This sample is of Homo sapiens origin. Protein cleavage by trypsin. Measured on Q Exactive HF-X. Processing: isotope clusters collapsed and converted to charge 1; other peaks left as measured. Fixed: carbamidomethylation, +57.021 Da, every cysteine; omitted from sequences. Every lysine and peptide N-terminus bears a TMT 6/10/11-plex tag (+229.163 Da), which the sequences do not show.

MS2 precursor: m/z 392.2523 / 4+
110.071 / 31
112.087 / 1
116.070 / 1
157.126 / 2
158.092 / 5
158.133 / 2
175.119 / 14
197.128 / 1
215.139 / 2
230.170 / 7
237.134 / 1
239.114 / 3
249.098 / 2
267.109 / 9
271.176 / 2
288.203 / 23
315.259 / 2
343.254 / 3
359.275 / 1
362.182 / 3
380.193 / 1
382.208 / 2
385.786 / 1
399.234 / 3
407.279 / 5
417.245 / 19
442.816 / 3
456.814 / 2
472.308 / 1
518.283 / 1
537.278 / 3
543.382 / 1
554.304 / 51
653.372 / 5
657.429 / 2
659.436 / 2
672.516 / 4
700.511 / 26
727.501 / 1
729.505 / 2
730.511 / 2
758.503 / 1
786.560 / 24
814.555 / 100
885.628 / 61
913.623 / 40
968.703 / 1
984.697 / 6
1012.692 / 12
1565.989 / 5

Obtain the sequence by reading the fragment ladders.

The 4+ precursor at m/z 392.2523 corresponds to a neutral mass of 1564.980 Da.

Here is the y series, read from the C-terminus and starting from water plus a proton (19.018):
y1 175.119: +156.101 = R
y2 288.203: +113.084 = L/I
y3 417.245: +129.042 = E
y4 554.304: +137.059 = H
y5 653.372: +99.068 = V
What is left from the last y ion to MH+: 912.62 = residues left unassigned

b-ion series, N-terminus onward, starting at 1.007 (a proton):
b1 343.254: +342.247 = L/I with the terminal +229.16
b2 700.511: +357.257 = K(+229.16)
b3 814.555: +114.044 = N
b4 913.623: +99.068 = V
b5 1012.692: +99.069 = V

matched_peptide = IKNVVHELR; calculated_mass = 1564.982 Da. Note that the steps do not separate L from I.

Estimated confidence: secure, 99%
Assigned peaks: H immonium at 110.071; R-NH3 immonium at 112.087; y1-NH3+ at 158.092; y1+ at 175.119; intact tag at 230.170; VH internal at 237.134; HE-CO internal at 239.114; HE-H2O internal at 249.098; HE internal at 267.109; y2-NH3+ at 271.176; y2+ at 288.203; a1+ at 315.259; b1+ at 343.254; HEL-H2O internal at 362.182; HEL internal at 380.193; y3-H2O+ at 399.234; y3+ at 417.245; KN internal at 472.308; y4-NH3+ at 537.278; y4+ at 554.304; y5+ at 653.372; a2+ at 672.516; b2+ at 700.511; a3+ at 786.560; b3+ at 814.555; a4+ at 885.628; b4+ at 913.623; a5+ at 984.697; b5+ at 1012.692; parent+ at 1565.989